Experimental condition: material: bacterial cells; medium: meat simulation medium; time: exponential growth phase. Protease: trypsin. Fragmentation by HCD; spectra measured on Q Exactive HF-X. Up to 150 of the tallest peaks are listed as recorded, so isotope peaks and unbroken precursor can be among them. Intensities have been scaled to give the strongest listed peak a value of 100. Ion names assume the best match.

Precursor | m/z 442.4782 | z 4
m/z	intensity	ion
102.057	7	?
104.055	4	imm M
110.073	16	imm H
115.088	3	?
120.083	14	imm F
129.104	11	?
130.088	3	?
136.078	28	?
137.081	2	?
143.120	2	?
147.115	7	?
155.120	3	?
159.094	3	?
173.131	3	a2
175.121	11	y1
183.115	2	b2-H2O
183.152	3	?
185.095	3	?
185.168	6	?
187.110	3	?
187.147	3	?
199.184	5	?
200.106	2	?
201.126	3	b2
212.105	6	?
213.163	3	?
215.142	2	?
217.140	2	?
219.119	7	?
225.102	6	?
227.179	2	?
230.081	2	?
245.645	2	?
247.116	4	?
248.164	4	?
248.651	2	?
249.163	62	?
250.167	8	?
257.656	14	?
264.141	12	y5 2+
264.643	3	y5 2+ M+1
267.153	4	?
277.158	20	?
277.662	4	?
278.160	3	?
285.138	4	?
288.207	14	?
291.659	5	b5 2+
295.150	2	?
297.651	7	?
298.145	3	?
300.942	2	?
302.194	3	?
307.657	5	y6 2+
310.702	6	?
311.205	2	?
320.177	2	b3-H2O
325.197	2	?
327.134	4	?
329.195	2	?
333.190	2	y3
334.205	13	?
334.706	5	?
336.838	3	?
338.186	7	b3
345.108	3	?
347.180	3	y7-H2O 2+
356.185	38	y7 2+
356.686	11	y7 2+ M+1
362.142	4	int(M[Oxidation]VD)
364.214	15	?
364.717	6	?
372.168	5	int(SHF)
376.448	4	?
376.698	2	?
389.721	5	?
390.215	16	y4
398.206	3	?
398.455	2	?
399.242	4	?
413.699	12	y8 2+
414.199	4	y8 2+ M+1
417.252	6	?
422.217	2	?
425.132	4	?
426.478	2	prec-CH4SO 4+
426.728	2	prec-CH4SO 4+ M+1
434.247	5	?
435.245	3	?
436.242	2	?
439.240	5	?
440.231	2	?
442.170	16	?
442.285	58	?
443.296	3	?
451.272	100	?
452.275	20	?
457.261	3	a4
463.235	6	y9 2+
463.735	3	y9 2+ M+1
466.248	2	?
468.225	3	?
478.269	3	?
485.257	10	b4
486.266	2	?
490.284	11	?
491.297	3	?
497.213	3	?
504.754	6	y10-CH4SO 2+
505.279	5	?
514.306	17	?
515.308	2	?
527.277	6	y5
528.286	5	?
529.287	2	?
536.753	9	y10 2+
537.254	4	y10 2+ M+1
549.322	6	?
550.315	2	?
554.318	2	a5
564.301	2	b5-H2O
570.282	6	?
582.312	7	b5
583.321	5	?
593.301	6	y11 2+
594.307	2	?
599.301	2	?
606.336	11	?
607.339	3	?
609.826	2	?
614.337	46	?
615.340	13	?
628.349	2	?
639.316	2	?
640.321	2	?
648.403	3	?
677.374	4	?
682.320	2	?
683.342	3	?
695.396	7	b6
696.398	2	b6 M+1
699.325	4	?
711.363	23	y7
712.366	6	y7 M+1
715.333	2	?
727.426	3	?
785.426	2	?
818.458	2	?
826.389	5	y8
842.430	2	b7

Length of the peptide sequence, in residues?
Residue count: 16.

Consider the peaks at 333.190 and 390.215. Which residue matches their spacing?
The spacing comes out at 57.025. That corresponds to glycine (G), residue mass 57.021.

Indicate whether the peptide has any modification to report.
Yes. Mods: oxidation on M7.

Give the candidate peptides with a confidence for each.
LSHFPIM[Oxidation]VDPSHGTGR, high
Probably co-isolated: KYFMENPELR (3+), giving y2 at 288.207 | y3 at 417.252 | b3 at 439.240 | y4 at 514.306 | b4 at 570.282 | y5 at 628.349 | b5 at 699.325